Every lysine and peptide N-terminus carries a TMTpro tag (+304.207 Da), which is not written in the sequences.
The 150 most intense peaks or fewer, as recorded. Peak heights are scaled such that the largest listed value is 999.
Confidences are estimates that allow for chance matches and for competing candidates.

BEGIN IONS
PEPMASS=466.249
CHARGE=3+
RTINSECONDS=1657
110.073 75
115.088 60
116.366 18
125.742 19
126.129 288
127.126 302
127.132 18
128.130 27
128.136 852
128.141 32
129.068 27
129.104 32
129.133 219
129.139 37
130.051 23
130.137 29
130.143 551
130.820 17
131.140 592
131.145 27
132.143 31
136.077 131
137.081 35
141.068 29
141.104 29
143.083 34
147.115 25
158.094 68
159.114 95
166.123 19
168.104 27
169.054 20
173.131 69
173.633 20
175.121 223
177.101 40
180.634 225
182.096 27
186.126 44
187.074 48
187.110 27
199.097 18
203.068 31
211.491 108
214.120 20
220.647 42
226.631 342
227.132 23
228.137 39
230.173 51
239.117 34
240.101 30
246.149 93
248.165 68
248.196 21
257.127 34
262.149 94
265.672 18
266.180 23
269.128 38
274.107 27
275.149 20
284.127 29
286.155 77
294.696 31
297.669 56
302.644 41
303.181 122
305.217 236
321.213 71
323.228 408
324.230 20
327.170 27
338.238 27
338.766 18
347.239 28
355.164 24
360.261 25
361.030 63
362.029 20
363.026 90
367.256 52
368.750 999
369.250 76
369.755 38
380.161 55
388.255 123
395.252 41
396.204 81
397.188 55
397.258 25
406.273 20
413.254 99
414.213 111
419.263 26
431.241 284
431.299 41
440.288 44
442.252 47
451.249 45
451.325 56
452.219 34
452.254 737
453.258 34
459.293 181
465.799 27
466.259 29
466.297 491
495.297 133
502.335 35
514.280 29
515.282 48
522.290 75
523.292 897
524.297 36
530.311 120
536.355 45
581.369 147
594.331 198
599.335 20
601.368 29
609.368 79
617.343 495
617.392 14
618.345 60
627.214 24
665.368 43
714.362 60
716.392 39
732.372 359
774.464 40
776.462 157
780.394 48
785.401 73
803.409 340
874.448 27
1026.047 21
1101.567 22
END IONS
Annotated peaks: 175.12 = y1+ +R | 303.18 = y2+ +Q | 431.24 = y3+ +Q | 530.31 = y4+ +V | 617.34 = y5+ +S | 732.37 = y6+ +D | 803.41 = y7+ +A | 874.45 = y8+ +A | 452.25 = b1+ +M[+15.9949] | 523.29 = b2+ +A | 594.33 = b3+ +A | 665.37 = b4+ +A | 780.39 = b5+ +D | 158.09 = y1-NH3+ | 286.16 = y2-NH3+ | 414.21 = y3-NH3+ | 599.34 = y5-H2O+ | 714.36 = y6-H2O+ | 785.40 = y7-H2O+ | 459.29 = b2-CH4SO+ | 601.37 = b4-CH4SO+ | 495.30 = a2+ | 115.09 = int(AA-CO) | 143.08 = int(AA) | 159.11 = int(SV-CO) | 187.07 = int(AD) | 187.11 = int(SV) | 203.07 = int(DS) | 214.12 = int(AAA) | 228.14 = int(VQ) | 257.13 = int(QQ) | 274.11 = int(ADS) | 305.22 = cleaved tag | 126.13 = reporter ion | 127.13 = reporter ion | 127.13 = reporter ion | 128.13 = reporter ion | 128.14 = reporter ion | 128.14 = reporter ion | 129.13 = reporter ion | 129.14 = reporter ion | 130.14 = reporter ion | 130.14 = reporter ion | 131.14 = reporter ion | 131.15 = reporter ion | 132.14 = reporter ion | 453.26 = b1+ 13C | 524.30 = b2+ 13C | 618.35 = y5+ 13C
Interpretation: M[+15.9949]AAADSVQQR
P(correct): 99%
Modifications: oxidation on M1
Elemental formula: C50[13C]7H98N16[15N]2O20S
Theoretical neutral mass: 1395.7101 Da
Matched intensity: 58%
Bond coverage: 9 of 9
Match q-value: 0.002
Source protein: Serine/arginine repetitive matrix protein 1 (Srrm1, Q52KI8)
Taxon: Mus musculus
Residues whose order the peaks leave open: none

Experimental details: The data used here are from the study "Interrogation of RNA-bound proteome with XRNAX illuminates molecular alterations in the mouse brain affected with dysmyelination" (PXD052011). Source organism: Mus musculus. Sample details: material: whole brain. The peptides result from digestion with trypsin. The spectra come from Q Exactive HF-X, and fragmentation was by HCD.